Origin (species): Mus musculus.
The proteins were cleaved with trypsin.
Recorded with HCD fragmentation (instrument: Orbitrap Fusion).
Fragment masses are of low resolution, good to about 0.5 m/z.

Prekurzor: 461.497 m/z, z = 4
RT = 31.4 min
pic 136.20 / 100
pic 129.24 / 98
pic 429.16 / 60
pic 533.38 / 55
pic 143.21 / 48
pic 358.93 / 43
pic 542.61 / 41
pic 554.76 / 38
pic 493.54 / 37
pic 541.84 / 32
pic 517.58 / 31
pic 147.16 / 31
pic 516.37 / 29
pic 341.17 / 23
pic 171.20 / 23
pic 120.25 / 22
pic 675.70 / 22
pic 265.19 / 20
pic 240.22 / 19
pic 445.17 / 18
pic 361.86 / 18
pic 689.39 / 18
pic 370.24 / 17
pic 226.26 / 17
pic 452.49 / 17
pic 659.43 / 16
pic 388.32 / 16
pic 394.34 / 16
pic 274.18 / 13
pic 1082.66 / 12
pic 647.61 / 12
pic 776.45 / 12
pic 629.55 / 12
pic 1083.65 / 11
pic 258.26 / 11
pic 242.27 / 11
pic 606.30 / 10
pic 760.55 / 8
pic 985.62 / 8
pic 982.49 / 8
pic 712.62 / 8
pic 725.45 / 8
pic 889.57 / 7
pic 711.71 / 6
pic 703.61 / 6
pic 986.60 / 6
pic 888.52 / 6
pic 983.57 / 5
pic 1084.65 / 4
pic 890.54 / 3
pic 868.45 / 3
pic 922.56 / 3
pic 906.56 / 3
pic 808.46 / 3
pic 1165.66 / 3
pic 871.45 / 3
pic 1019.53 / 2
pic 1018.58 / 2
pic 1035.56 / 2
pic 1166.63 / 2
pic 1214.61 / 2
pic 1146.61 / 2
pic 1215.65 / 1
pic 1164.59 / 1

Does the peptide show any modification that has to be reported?
No modifications to list.

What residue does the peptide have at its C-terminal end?
It is lysine (K).

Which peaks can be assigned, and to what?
[(120.25, "imm(F)"), (129.24, "y1-H2O"), (136.20, "imm(Y)"), (147.16, "y1"), (242.27, "y2-H2O"), (265.19, "a2"), (361.86, "b8+++"), (370.24, "y3-H2O"), (388.32, "y3"), (445.17, "y7++"), (516.37, "y4"), (517.58, "y12+++"), (542.61, "b8++"), (629.55, "y5"), (647.61, "y10++"), (711.71, "y11++"), (760.55, "y6"), (808.46, "b6-NH3"), (871.45, "y7-H2O"), (889.57, "y7"), (890.54, "y7 M+1"), (1018.58, "y8"), (1165.66, "y9"), (1166.63, "y9 M+1"), (1214.61, "b9"), (1215.65, "b9 M+1")]

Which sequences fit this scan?
YEKEKFEEMIKQIK (very strong, 99%)

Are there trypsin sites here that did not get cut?
Uncut after K3, K5 and K11; total 3.